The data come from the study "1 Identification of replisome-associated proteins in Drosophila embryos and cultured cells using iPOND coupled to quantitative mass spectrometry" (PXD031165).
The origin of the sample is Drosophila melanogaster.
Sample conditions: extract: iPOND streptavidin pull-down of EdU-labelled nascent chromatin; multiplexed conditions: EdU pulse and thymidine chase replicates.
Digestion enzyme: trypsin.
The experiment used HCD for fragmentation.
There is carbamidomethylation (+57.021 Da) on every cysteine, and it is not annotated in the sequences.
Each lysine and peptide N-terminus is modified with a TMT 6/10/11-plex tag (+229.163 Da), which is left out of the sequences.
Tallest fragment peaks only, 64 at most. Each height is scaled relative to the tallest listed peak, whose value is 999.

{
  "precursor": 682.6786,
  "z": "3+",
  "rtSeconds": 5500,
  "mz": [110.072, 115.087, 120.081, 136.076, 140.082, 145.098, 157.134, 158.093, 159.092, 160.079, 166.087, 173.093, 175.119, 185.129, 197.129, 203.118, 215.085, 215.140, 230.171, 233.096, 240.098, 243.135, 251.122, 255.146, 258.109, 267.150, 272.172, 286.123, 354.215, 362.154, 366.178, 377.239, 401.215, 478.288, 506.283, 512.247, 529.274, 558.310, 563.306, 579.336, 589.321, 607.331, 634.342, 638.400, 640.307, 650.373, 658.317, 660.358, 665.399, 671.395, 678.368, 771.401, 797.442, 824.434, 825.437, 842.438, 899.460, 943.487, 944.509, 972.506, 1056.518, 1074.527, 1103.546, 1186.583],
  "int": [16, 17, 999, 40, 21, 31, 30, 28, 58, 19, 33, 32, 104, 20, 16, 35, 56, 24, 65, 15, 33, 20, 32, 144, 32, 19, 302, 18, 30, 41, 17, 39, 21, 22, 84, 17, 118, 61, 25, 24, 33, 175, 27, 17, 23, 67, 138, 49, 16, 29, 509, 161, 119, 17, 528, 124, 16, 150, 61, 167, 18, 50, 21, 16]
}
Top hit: FETAFFMTALEQEPR
How sure: very strong, 99%
Elemental formula: C91[13C]4H141N20[15N]O27S
Calculated monoisotopic mass: 2045.0131 Da
Mass error: +0.4 ppm
Explained intensity: 89%
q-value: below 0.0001
Protein match: GH04973p (Dmel\CG10194, Q9VIV6)
Protein positions: 191-205
Organism: Drosophila melanogaster
Measured neutral mass: 2045.014 Da
Fragment annotation: 120.081 (Imm-F); 145.098 (int TA-CO); 157.134 (int AL-CO); 158.093 (y1-NH3); 173.093 (int TA); 175.119 (y1); 185.129 (int AL); 215.085 (int MT-H2O); 215.140 (int LE-CO); 230.171 (tag ion); 233.096 (int MT); 240.098 (int EQ-H2O); 243.135 (int LE); 255.146 (y2-NH3); 258.109 (int EQ); 272.172 (y2); 377.239 (b1); 401.215 (y3); 478.288 (a2); 506.283 (b2); 512.247 (y4-NH3); 529.274 (y4); 579.336 (a3); 589.321 (b3-H2O); 607.331 (b3); 640.307 (y5-H2O); 650.373 (a4); 658.317 (y5); 660.358 (b4-H2O); 678.368 (b4); 771.401 (y6); 797.442 (a5); 824.434 (y7-H2O); 825.437 (b5); 842.438 (y7); 943.487 (y8); 944.509 (a6); 972.506 (b6); 1056.518 (y9-H2O); 1074.527 (y9); 1103.546 (b7); 1186.583 (b8-H2O)